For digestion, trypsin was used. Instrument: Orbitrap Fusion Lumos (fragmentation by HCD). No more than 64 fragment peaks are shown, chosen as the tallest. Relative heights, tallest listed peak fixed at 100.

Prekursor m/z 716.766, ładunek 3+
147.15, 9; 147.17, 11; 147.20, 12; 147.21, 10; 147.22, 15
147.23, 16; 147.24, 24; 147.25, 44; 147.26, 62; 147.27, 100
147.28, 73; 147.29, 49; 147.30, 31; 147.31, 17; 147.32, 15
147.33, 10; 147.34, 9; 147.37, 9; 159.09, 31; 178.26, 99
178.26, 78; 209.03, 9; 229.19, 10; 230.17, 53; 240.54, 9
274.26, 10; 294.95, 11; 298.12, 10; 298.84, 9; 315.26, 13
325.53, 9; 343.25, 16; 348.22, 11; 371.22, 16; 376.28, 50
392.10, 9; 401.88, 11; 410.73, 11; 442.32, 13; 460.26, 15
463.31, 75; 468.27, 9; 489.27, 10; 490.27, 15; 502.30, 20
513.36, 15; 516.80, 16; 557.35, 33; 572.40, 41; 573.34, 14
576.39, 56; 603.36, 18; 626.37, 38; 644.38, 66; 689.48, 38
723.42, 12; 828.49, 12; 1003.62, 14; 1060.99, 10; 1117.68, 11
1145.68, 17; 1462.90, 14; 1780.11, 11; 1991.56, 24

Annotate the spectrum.
376.28 y1 +K(tmt)
463.31 y2 +S
576.39 y3 +I
689.48 y4 +L
1003.62 y6 +WQ
343.25 b1 +(tmt)-L
442.32 b2 +V
557.35 b3 +D
644.38 b4 +S
1145.68 b9
626.37 b4-H2O
723.42 b5-H2O
315.26 a1
1117.68 a9
502.30 int(PPPPL)
159.09 imm W
230.17 intact tag

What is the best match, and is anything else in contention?
(tmt)-LVDSPPPPLWQLISK(tmt)
Assignment confidence: 0.99
Alternatives: none in contention

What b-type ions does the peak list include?
b1, b2, b3, b4 and b9.